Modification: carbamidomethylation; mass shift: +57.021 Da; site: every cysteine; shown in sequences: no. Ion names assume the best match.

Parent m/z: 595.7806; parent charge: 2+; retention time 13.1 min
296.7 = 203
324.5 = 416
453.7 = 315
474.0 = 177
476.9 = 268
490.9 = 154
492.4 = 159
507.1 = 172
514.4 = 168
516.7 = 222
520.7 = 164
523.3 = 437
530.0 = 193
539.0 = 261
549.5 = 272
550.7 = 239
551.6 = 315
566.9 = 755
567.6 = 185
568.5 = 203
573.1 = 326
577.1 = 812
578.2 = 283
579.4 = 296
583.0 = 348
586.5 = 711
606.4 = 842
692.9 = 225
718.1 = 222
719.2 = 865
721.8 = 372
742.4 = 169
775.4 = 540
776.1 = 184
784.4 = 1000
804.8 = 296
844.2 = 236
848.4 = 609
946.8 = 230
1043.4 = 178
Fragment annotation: 719.2 -> y6; 606.4 -> y5; 586.5 -> precursor-18^2; 848.4 -> y7; 476.9 -> y4; 1043.4 -> y9-18
Rank 1: ENVEIENESK, 0.99
Formula: C48H79N13O22 | Matched intensity: 25% | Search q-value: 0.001 | Protein match: Protein translocase subunit SecA (secA, A0A2T5IMH3) | Precursor neutral mass: 1189.547 Da

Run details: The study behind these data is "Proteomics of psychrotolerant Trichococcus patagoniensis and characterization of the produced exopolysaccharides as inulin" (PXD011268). The sample comes from Trichococcus patagoniensis. Conditions of this sample: strain: DSM 18806T; material: cells; treatment: growth at 30 °C; extract: French press lysate, in-gel tryptic digest; fraction: gel slice a. The digestion used trypsin. The peptide ions were fragmented by CID; the mass spectrometer was LTQ Orbitrap. MS2 resolution: low (0.5 m/z tolerance).